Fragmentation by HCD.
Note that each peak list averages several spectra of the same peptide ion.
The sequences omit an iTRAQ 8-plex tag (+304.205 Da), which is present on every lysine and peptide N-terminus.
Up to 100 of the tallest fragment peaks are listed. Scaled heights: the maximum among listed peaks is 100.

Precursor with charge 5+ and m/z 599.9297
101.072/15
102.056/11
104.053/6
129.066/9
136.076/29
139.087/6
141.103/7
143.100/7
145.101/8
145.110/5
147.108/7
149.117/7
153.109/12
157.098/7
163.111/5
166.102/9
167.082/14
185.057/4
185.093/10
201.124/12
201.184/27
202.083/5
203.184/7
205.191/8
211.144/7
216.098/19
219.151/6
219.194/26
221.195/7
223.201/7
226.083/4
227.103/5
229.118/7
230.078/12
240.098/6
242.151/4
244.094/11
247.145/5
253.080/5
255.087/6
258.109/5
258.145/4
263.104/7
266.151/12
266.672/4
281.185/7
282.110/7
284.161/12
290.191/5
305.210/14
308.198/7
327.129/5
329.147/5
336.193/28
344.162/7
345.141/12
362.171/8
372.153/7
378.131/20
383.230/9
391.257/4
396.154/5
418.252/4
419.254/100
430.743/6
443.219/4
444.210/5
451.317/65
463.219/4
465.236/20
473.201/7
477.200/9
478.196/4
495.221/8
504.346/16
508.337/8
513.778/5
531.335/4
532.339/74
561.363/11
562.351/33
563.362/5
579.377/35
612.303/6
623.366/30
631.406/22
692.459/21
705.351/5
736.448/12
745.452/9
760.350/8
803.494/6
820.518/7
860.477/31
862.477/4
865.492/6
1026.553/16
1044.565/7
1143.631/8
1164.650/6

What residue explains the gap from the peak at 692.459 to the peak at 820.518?
Measured gap 128.059 versus residue mass 128.059: a match to glutamine (Q).

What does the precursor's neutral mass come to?
2994.612 Da, from (m/z − 1.00728) × 5.

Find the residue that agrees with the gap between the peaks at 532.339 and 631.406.
Difference 99.067, in line with valine (V) (residue mass 99.068).

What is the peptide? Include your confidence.
NIVNDPSVVFDDIVTNEQIQK
Probability correct: 99%

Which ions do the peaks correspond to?
451.317 y1; 579.377 y2; 290.191 y2++; 692.459 y3; 820.518 y4; 1164.650 y7; 419.254 b1; 532.339 b2; 631.406 b3; 745.452 b4; 860.477 b5; 1044.565 b7; 1143.631 b8; 561.363 y2-H2O; 562.351 y2-NH3; 803.494 y4-NH3; 1026.553 b7-H2O; 391.257 a1; 504.346 a2; 157.098 PS-CO internal; 167.082 PS-H2O internal; 185.093 PS internal; 201.124 VT internal; 202.083 ND-CO internal; 216.098 TN internal; 219.151 VF-CO internal; 226.083 NE-H2O internal; 229.118 DI internal; 230.078 ND internal; 240.098 EQ-H2O internal; 242.151 QI internal; 244.094 NE internal; 247.145 VF internal; 258.109 EQ internal; 263.104 FD internal; 266.151 PSV-H2O internal; 284.161 PSV internal; 327.129 NDP internal; 329.147 VND internal; 345.141 TNE internal; 362.171 VFD internal; 372.153 NEQ internal; 378.131 FDD internal; 383.230 PSVV internal; 443.219 DDIV internal; 444.210 VTNE internal; 473.201 TNEQ internal; 477.200 VFDD internal; 101.072 immonium Q; 102.056 immonium E; 305.210 cleaved tag; 478.196 VFDD internal M+1; 563.362 y2-NH3 M+1

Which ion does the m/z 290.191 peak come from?
The peak at m/z 290.191 belongs to y2++, i.e. the last 2 residues (QK), charge 2+.

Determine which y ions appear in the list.
y1, y2, y3, y4 and y7.

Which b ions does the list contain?
b1, b2, b3, b4, b5, b7 and b8.

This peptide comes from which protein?
Ribonucleoside-diphosphate reductase 1 subunit beta (nrdB, P69924), residues 129 to 149.